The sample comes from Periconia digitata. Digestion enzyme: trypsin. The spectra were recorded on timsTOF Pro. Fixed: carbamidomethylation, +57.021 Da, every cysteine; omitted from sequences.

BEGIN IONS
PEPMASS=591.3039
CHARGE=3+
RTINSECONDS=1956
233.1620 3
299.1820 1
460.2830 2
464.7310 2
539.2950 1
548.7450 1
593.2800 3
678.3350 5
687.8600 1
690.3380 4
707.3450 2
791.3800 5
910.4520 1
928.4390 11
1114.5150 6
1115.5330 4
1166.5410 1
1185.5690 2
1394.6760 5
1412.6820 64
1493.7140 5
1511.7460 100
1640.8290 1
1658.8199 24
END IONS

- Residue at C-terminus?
  R, that is, arginine.

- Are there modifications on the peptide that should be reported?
  Nope.

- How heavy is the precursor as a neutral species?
  The neutral mass is 1770.890 Da, from (m/z − 1.00728) × 3.

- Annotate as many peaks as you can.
  233.1620 → a2
460.2830 → y4
464.7310 → y8²⁺
593.2800 → y10²⁺
678.3350 → y12²⁺
690.3380 → y6
791.3800 → y7
928.4390 → y8
1114.5150 → y9
1185.5690 → y10
1394.6760 → y13-H2O
1412.6820 → y13
1493.7140 → y14-H2O
1511.7460 → y14
1640.8290 → y15-H2O
1658.8199 → y15

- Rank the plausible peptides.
  LFVGGLAWHTDDATLR 99%

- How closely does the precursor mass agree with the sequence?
  Theoretical m/z = 591.3090, thus error = -8.7 ppm.

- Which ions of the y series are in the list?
  y4, y6, y7, y8, y9, y10, y12, y13, y14 and y15.